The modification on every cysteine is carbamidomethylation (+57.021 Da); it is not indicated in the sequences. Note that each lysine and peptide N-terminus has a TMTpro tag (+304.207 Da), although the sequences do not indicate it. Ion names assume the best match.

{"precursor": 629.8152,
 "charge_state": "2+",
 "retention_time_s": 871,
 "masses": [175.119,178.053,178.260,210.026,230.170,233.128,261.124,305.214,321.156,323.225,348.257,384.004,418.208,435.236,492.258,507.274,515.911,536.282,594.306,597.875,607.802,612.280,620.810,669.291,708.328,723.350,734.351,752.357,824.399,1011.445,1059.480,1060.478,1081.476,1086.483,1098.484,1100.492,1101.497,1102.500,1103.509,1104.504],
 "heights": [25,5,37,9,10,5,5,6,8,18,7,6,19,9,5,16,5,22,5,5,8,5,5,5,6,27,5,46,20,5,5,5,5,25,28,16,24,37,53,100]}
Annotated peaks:
175.119	y1+ +R
435.236	y3+ +PY
536.282	y4+ +T
752.357	y6+ +SE
507.274	b2+ +SD
594.306	b3+ +S
723.350	b4+ +E
824.399	b5+ +T
321.156	y2-NH3+
418.208	y3-NH3+
734.351	y6-H2O+
620.810	p-H2O++
305.214	whole tag
Top hit: SDSETPYR
How sure: 0.99
Modified residues: only the fixed ones
Chemical formula: C47[13C]7H84N12[15N]2O20
Calculated mass: 1257.6162 Da
Precursor error: -0.3 ppm
Explained intensity: 32%
Precursor neutral mass: 1257.616 Da
Order not fixed by the main ion series: S1-D2, P6-Y7

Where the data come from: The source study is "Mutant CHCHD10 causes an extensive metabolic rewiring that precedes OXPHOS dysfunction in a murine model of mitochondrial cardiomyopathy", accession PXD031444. The sample was prepared from Mus musculus. Sample details: material: heart. The proteins had been digested by trypsin. MS2 spectra: HCD, acquired on Orbitrap Fusion Lumos.